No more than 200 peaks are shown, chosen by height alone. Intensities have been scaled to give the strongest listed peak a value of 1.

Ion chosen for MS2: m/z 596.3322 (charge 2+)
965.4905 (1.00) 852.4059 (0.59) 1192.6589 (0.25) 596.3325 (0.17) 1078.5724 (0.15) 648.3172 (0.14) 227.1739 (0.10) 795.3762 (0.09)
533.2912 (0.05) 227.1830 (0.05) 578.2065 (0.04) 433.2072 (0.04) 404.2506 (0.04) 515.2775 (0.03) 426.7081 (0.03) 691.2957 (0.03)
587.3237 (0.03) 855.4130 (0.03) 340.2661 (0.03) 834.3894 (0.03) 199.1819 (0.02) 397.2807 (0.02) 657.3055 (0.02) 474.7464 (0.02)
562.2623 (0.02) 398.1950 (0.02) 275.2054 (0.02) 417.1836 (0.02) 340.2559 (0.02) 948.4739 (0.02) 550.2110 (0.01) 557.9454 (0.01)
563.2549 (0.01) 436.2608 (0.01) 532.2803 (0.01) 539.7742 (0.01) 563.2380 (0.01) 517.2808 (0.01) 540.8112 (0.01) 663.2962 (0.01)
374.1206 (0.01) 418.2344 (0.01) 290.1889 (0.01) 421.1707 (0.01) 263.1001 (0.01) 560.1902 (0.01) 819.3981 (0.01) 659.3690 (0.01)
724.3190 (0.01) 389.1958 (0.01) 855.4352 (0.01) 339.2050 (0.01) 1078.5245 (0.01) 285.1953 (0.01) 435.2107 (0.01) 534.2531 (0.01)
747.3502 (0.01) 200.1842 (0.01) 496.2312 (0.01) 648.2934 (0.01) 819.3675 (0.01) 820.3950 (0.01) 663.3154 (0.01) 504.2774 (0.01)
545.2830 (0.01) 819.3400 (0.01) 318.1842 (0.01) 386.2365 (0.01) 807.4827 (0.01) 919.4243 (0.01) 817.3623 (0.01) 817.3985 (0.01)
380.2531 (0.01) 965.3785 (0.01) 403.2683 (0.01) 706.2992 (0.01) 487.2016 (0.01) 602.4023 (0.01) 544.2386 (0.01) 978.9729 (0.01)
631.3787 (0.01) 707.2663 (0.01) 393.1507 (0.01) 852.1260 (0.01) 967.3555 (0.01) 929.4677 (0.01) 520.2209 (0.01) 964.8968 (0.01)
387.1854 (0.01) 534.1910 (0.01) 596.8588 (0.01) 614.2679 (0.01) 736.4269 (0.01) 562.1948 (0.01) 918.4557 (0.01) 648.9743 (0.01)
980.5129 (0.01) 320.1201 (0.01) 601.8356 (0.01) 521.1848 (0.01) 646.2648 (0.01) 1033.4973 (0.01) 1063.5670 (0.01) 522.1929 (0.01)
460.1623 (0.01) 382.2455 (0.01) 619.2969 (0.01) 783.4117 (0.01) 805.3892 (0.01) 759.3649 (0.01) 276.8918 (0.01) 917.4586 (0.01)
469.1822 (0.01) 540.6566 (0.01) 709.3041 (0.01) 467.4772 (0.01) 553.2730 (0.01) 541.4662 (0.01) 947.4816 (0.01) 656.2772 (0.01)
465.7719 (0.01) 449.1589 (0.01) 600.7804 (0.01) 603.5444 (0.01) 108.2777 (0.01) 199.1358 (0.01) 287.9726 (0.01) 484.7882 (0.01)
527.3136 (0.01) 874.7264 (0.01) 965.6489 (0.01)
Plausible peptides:
* LIIGFDEEKK [0.99]
Modified residues: none
Theoretical neutral mass: 1190.6547 Da
Share of listed intensity explained: 70%
Bond coverage: 8 of 9
Protein: Peptidase C39-like domain-containing protein (Amuc_0690, B2UPZ2)
Location: 381-390
Measured neutral mass: 1190.650 Da
Residues the ladder does not order: none
What each peak is:
199.1819	a2
227.1739	b2
263.1001	internal-FD
275.2054	y2
320.1201	internal-GFD
340.2559	b3
374.1206	internal-DEE
386.2365	y3-H2O
387.1854	internal-EEK
389.1958	y6-H2O^2
397.2807	b4
398.1950	y6^2
404.2506	y3
426.7081	y7^2
433.2072	internal-IGFD
515.2775	y4-H2O
521.1848	internal-FDEE
533.2912	y4
587.3237	precursor-H2O^2
596.3325	precursor^2
631.3787	a6
648.3172	y5
659.3690	b6
795.3762	y6
834.3894	y7-H2O
852.4059	y7
917.4586	b8
947.4816	y8-H2O
948.4739	y8-NH3
965.4905	y8
1078.5724	y9

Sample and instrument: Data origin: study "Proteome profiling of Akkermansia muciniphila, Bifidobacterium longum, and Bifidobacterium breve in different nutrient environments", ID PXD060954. Taxon: Akkermansia muciniphila ATCC BAA-835. Sample conditions: strain: ATCC BAA-835; treatment: monoculture; medium: BHI base medium; material: cell pellet; time: 24 h. The protease here was trypsin. Spectra were acquired on timsTOF Pro.